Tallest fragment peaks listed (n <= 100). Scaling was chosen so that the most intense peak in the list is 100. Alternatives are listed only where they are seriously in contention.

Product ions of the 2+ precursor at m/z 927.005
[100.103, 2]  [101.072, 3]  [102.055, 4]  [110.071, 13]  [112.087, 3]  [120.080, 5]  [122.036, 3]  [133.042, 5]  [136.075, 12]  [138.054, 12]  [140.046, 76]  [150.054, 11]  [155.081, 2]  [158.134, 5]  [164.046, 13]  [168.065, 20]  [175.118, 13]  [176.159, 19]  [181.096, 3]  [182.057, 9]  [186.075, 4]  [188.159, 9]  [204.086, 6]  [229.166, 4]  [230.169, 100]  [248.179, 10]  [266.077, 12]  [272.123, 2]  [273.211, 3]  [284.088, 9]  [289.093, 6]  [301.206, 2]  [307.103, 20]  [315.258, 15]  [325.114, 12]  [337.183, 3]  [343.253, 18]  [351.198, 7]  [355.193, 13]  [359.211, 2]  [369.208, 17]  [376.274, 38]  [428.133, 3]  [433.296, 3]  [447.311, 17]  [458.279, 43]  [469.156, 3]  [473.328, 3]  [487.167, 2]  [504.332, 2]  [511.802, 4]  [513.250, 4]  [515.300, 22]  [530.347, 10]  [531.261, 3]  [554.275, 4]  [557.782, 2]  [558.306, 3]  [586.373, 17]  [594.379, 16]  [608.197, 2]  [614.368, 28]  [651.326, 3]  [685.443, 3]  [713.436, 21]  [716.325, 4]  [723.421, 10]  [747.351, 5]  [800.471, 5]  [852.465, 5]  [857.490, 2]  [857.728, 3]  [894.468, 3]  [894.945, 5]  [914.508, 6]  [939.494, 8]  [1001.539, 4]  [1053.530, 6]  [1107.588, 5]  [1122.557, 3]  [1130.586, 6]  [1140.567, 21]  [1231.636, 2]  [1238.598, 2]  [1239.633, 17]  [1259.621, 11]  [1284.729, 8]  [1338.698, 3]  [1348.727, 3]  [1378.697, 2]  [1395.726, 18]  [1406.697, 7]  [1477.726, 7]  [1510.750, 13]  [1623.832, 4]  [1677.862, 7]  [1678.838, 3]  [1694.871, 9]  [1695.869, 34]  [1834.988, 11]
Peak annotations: 102.06 = imm E, 120.08 = imm F, 230.17 = intact tag, 272.12 = int(N[Deamidated]GV), 315.26 = a1, 343.25 = b1, 376.27 = y1, 447.31 = y2, 458.28 = b2, 515.30 = b3, 586.37 = a4, 594.38 = y3, 614.37 = b4, 685.44 = a5, 713.44 = b5, 723.42 = y4, 800.47 = b6, 852.47 = y5, 914.51 = b7, 939.49 = y6, 1001.54 = b8, 1053.53 = y7, 1122.56 = y8-H2O, 1130.59 = b9, 1140.57 = y8, 1231.64 = a10, 1239.63 = y9, 1259.62 = b10, 1338.70 = y10, 1378.70 = y11-NH3, 1395.73 = y11, 1406.70 = b11, 1477.73 = b12, 1510.75 = y12
Hits: {"[TMT6plex]-IN[Deamidated]GVVSNSEEFAK[TMT6plex]": "99%"}
PTMs: a TMT 6/10/11-plex tag on the N-terminus, deamidation on N2 and a TMT 6/10/11-plex tag on K13
Formula: C76[13C]8H135N17[15N]2O27
Theoretical neutral mass: 1851.9984 Da
Explained intensity: 49%
Bonds covered: 12 of 12
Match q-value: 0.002
From protein: Endothelin-converting enzyme 1 (NEMVEDRAFT_v1g105766, A7S632)
Taxon: Nematostella vectensis
Precursor neutral mass: 1851.995 Da
Order not fixed by the main ion series: none

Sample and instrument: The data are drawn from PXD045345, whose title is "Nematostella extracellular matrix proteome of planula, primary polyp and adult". The biological material was derived from Nematostella vectensis. Recorded for this sample: material: decellularized mesoglea (extracellular matrix). The peptides come from proteins digested with trypsin. Mass spectrometer: Q Exactive.